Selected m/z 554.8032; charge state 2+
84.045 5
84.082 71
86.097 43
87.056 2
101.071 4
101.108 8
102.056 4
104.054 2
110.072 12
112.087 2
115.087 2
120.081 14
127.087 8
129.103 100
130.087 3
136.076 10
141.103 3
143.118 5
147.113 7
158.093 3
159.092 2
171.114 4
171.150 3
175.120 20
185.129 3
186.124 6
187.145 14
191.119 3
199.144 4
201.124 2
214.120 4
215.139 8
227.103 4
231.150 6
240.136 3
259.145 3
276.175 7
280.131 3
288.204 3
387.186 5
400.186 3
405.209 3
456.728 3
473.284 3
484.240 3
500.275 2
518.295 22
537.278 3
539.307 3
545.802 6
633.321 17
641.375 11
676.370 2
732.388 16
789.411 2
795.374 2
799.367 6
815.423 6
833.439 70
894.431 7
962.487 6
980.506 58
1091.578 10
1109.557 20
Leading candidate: KFTVDLTER
P(correct): 99%
Also possible: nothing close
PTMs: none | Molecular formula: C49H81N13O16 | Precursor error: -0.5 ppm | Explained intensity: 58%
Fragment ions:
84.045 5 E-H2O immonium
84.082 71 K-NH3 immonium
86.097 43 L/I immonium
87.056 2 unassigned
101.071 4 unassigned
101.108 8 a1
102.056 4 E immonium
104.054 2 unassigned
110.072 12 unassigned
112.087 2 R-NH3 immonium
115.087 2 unassigned
120.081 14 F immonium
127.087 8 unassigned
129.103 100 unassigned
130.087 3 unassigned
136.076 10 unassigned
141.103 3 unassigned
143.118 5 unassigned
147.113 7 unassigned
158.093 3 y1-NH3
159.092 2 unassigned
171.114 4 unassigned
171.150 3 unassigned
175.120 20 y1
185.129 3 unassigned
186.124 6 unassigned
187.145 14 internal LT-CO
191.119 3 unassigned
199.144 4 unassigned
201.124 2 internal TV
214.120 4 unassigned
215.139 8 internal LT
227.103 4 unassigned
231.150 6 unassigned
240.136 3 unassigned
259.145 3 b2-NH3
276.175 7 b2
280.131 3 unassigned
288.204 3 unassigned
387.186 5 unassigned
400.186 3 unassigned
405.209 3 y3
456.728 3 unassigned
473.284 3 unassigned
484.240 3 unassigned
500.275 2 unassigned
518.295 22 y4
537.278 3 unassigned
539.307 3 unassigned
545.802 6 prec-H2O++
633.321 17 y5
641.375 11 unassigned
676.370 2 unassigned
732.388 16 y6
789.411 2 unassigned
795.374 2 unassigned
799.367 6 unassigned
815.423 6 y7-H2O
833.439 70 y7
894.431 7 unassigned
962.487 6 y8-H2O
980.506 58 y8
1091.578 10 unassigned
1109.557 20 unassigned

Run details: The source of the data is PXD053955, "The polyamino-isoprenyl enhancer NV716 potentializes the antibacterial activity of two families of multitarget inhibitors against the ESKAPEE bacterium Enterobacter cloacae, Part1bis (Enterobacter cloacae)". Taxon: Enterobacter cloacae. Sample conditions: strain: ATCC 23355; material: cell lysate; extract: streptavidin enrichment of click-labelled proteins. The peptides come from proteins digested with trypsin. Instrument of acquisition: Q Exactive Plus. Where isotope peaks gave a fragment's charge, it was converted to its singly charged m/z.